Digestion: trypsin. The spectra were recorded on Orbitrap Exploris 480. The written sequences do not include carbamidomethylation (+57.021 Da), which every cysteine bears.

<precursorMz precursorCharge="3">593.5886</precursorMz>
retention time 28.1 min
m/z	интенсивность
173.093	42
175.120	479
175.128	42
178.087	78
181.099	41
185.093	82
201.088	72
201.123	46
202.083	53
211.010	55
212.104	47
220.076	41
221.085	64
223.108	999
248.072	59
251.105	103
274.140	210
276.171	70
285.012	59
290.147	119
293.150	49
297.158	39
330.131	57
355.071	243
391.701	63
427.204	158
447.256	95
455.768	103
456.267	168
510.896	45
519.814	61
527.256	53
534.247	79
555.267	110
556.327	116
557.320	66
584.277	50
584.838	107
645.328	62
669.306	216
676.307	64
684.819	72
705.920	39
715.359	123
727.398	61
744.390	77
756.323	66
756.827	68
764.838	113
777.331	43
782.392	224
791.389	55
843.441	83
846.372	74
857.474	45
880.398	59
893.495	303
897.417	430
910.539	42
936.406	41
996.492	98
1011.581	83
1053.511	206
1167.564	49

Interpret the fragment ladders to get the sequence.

For precursor m/z 593.5886 and charge 3+: neutral mass 1777.744 Da.

Stepping through the y ions from the C-terminus, beginning from water plus a proton (19.018):
y1 175.120: +156.102 = R
y2 290.147: +115.027 = D
y3 427.204: +137.057 = H
y4 555.267: +128.063 = Q
y5 669.306: +114.039 = N
y6 782.392: +113.086 = L/I
y7 897.417: +115.025 = D
y8 996.492: +99.075 = V
y9 1053.511: +57.019 = G
y10 1167.564: +114.053 = N
End of the y ladder to MH+: 611.19 = unidentified residues

From these steps alone: [gap 611.19]NGVDLNQHDR. L = Leu or Ile.

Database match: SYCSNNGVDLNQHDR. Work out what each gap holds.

611.19 Da is SYC(+57.02)SN, whose residues add up to 611.201.
Calculated mass 1777.744 Da; observed 1777.744 Da.

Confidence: 0.99
Fragment matches: 175.120: y1, 202.083: internal SN, 220.076: internal CS-CO, 223.108: a2, 248.072: internal CS, 251.105: b2, 290.147: y2, 391.701: y6++, 427.204: y3, 527.256: y9++, 555.267: y4, 584.277: y10++, 669.306: y5, 676.307: y12-NH3++, 684.819: y12++, 756.323: y13-NH3++, 756.827: y13-NH3++ M+1, 764.838: y13++, 782.392: y6, 846.372: y14++, 880.398: y7-NH3, 897.417: y7, 996.492: y8, 1053.511: y9, 1167.564: y10